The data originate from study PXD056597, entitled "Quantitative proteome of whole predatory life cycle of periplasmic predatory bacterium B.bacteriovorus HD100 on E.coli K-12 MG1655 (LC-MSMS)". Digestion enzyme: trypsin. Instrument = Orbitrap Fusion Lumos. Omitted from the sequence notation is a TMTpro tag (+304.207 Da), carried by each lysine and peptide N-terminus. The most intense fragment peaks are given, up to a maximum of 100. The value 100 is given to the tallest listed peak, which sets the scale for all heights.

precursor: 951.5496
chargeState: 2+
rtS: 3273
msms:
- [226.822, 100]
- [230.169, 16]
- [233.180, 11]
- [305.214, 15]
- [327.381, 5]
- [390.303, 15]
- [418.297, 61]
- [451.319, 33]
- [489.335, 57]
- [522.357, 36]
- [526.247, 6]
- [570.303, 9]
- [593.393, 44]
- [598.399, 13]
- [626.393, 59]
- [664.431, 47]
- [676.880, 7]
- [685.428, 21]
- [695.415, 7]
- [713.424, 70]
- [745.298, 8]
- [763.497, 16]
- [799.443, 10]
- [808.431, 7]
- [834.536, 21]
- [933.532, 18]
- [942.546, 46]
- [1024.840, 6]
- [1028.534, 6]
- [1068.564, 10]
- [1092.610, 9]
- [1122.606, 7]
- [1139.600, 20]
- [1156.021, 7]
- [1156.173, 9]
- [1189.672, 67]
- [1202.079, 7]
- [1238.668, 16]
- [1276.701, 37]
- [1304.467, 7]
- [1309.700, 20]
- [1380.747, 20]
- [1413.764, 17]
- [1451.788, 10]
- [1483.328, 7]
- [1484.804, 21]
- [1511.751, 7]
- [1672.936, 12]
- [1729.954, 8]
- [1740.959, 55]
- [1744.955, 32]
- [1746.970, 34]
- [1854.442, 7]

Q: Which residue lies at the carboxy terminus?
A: K, lysine.

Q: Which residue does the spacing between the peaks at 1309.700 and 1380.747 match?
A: The distance between the peaks is 71.047, which fits the residue mass of alanine (A), 71.037.

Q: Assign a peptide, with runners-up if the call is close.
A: LAHSPEEAVAAAK
Certainty: confident, 99%

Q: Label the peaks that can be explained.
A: 451.319: y1 +K | 522.357: y2 +A | 593.393: y3 +A | 664.431: y4 +A | 763.497: y5 +V | 834.536: y6 +A | 1092.610: y8 +EE | 1189.672: y9 +P | 1276.701: y10 +S | 1413.764: y11 +H | 1484.804: y12 +A | 418.297: b1 +L | 489.335: b2 +A | 626.393: b3 +H | 713.424: b4 +S | 1068.564: b7 +PEE | 1139.600: b8 +A | 570.303: b8^2 | 1238.668: b9 +V | 1309.700: b10 +A | 1380.747: b11 +A | 1451.788: b12 +A | 695.415: b4-H2O | 390.303: a1 | 598.399: a3 | 685.428: a4 | 942.546: precursor-H2O^2 | 526.247: PEEAV internal | 305.214: cleaved tag

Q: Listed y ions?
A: y1, y2, y3, y4, y5, y6, y8, y9, y10, y11 and y12.

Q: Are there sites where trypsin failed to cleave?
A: No missed cleavages.

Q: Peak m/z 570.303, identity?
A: Assignment for m/z 570.303: b8^2, i.e. the first 8 residues (LAHSPEEA), charge 2+.